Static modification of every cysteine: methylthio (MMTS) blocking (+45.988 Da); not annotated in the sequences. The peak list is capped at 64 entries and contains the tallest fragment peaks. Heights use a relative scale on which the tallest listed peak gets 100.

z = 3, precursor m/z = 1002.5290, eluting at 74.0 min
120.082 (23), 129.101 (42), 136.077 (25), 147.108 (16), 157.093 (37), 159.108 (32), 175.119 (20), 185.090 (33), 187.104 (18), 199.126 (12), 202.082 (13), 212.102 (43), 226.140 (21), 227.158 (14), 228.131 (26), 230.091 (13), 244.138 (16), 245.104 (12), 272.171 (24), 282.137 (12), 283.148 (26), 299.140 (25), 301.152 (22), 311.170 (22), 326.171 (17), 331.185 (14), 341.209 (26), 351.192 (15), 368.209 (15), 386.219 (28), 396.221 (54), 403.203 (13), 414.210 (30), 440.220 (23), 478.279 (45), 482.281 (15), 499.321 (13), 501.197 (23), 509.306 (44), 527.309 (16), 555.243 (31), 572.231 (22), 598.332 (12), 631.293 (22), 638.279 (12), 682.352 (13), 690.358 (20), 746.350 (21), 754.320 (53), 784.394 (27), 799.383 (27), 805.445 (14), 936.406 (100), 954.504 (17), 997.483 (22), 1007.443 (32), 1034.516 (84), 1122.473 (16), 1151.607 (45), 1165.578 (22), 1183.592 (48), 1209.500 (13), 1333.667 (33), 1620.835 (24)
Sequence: SVGGILLPM[+15.9949]SAQSKPQGGEVVAVGEGHSIGK
Probability: 90%
Bond coverage: 7 of 30
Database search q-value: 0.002
Order not shown by the fragments: S1-V2, P8-K14, P15-V21, A22-V23, G24-E25, G26-K31
Identified fragments: 129.101 = y(1)-H2O, 187.104 = b(2), 301.152 = b(4), 396.221 = b(5)-H2O, 509.306 = b(6)-H2O, 598.332 = y(6), 784.394 = y(8), 954.504 = y(10), 1183.592 = y(24)^2, 1620.835 = y(17)

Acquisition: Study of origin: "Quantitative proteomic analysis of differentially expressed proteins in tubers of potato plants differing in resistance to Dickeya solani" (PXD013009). The biological material was derived from Solanum tuberosum. Experimental condition: material: tuber tissue. Proteolysis was carried out with trypsin. MS/MS acquired on Q Exactive.